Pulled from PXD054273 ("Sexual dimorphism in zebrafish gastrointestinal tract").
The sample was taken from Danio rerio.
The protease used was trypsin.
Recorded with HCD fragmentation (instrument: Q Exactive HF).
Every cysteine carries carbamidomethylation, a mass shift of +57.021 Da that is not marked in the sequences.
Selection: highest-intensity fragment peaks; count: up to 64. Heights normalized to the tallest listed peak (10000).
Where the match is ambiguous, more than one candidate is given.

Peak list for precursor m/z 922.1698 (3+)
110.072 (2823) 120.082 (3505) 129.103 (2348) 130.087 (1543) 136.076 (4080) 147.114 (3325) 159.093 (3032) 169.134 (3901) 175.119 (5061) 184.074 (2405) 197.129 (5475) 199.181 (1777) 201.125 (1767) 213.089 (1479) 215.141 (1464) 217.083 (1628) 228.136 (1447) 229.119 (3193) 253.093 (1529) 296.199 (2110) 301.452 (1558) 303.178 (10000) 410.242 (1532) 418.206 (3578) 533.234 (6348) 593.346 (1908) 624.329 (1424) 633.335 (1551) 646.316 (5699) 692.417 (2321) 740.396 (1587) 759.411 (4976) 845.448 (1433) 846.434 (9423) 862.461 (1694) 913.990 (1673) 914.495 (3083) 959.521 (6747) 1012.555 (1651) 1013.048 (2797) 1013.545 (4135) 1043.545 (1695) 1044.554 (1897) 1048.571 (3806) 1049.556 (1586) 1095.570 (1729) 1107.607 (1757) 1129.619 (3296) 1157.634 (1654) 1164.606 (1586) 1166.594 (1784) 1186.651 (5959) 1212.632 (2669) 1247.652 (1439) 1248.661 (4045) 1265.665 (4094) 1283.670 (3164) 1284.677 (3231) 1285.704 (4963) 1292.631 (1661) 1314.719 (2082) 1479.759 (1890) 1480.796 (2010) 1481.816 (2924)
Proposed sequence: VPIPWVSGTSASTPVVGGILSLIN[Deamidated]DQR (99%)
Molecular formula: C124H202N32O39; Precursor mass error: +2.5 ppm; Bond coverage: 17 of 26; From protein: Tripeptidyl-peptidase 1 (tpp1, F8W2M8); Organism: Danio rerio; Precursor neutral mass: 2763.488 Da; Order not shown by the fragments: V1-P2, I3-W5, S7-T9, S10-A11, S12-T13, P14-V15, G18-I19
Annotated peaks: 303.178 -> y2; 846.434 -> y7; 959.521 -> y8; 533.234 -> y4; 1186.651 -> y11; 646.316 -> y5; 197.129 -> b2; 175.119 -> y1; 759.411 -> y6; 1285.704 -> y12; 1265.665 -> b13-18; 169.134 -> a2; 418.206 -> y3; 1129.619 -> y10; 1284.677 -> y25^2; 229.119 -> int IN[Deamidated]; 1283.670 -> b13; 914.495 -> y18^2; 159.093 -> W immonium; 1481.816 -> y14; 692.417 -> b6; 296.199 -> int PVV; 593.346 -> b5; 1479.759 -> b15; 201.125 -> int LS; 1095.570 -> b11; 862.461 -> y17-17^2; 1164.606 -> b12-18; 410.242 -> int PVVGG; 228.136 -> int GGI